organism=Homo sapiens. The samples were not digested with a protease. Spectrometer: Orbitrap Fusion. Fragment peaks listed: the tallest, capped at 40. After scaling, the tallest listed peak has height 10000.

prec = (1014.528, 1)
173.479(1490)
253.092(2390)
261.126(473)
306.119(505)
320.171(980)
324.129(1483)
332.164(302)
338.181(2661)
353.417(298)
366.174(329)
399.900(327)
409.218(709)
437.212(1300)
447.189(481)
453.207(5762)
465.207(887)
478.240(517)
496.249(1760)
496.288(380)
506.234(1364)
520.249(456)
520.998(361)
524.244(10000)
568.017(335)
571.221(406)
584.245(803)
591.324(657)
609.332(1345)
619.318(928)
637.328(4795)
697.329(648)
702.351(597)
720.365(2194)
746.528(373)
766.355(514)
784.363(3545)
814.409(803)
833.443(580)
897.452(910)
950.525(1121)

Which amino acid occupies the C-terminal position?
The residue is valine (V).

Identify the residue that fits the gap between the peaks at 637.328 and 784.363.
The distance between the peaks is 147.035, which fits the residue mass of methionine (M) with oxidation, 147.035.

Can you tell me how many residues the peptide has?
A total of 9 residues.

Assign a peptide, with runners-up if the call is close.
SLHDAIM[+15.9949]IV - very high, 99%

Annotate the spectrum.
| m/z | ion |
|---|---|
| 253.092 | int HD |
| 261.126 | int IM[+15.9949] |
| 324.129 | int HDA |
| 332.164 | int AIM[+15.9949] |
| 338.181 | b3 |
| 366.174 | int LHD |
| 437.212 | int LHDA |
| 447.189 | int DAIM[+15.9949] |
| 453.207 | b4 |
| 496.249 | a5 |
| 506.234 | b5-H2O |
| 524.244 | b5 |
| 609.332 | a6 |
| 619.318 | b6-H2O |
| 637.328 | b6 |
| 720.365 | b7-CH4SO |
| 766.355 | b7-H2O |
| 784.363 | b7 |
| 814.409 | y7 |
| 833.443 | b8-CH4SO |
| 897.452 | b8 |
| 950.525 | precursor-CH4SO |

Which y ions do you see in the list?
y7.

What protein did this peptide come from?
T-complex protein 1 subunit eta (CCT7, Q99832), residues 388 to 396.

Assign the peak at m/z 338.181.
Identity of m/z 338.181: b3 - the first 3 residues (SLH), charge 1+.